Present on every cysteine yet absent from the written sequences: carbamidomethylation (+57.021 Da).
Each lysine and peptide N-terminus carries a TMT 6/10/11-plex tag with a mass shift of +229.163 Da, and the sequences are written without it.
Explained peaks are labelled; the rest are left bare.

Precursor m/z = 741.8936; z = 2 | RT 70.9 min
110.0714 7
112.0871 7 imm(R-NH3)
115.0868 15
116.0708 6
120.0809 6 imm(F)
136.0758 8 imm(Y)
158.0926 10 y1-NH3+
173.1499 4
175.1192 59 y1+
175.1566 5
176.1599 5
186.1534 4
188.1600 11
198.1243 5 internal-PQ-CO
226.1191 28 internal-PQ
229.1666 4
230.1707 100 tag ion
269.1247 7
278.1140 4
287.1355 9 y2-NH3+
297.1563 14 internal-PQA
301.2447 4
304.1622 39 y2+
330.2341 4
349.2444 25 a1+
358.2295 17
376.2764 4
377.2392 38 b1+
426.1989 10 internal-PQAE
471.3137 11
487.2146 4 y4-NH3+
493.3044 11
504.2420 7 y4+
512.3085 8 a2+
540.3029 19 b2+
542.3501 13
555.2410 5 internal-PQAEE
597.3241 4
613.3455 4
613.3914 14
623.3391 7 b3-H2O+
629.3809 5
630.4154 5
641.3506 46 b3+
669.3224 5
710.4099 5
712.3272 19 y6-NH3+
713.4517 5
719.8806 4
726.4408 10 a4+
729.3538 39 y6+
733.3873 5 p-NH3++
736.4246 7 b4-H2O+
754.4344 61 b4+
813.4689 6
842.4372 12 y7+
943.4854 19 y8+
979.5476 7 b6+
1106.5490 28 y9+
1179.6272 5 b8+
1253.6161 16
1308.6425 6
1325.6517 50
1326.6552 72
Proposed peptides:
#1 FYTLPQAEER (99%)
Theoretical neutral mass: 1481.7717 Da
Error: +0.6 ppm
Intensity explained: 66%
Measured neutral mass: 1481.773 Da
Cleavage: one end was not made by the enzyme
Stretches of unproven order: P5-Q6, A7-E8

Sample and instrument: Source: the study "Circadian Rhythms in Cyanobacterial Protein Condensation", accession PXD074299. Sample organism: Synechococcus elongatus PCC 7942 = FACHB-805. Experimental condition: strain: PCC 7942; time: dawn; extract: insoluble pellet fraction. Proteolysis was carried out with trypsin. Mass spectrometer: Orbitrap Fusion Lumos. Fragmentation method: HCD.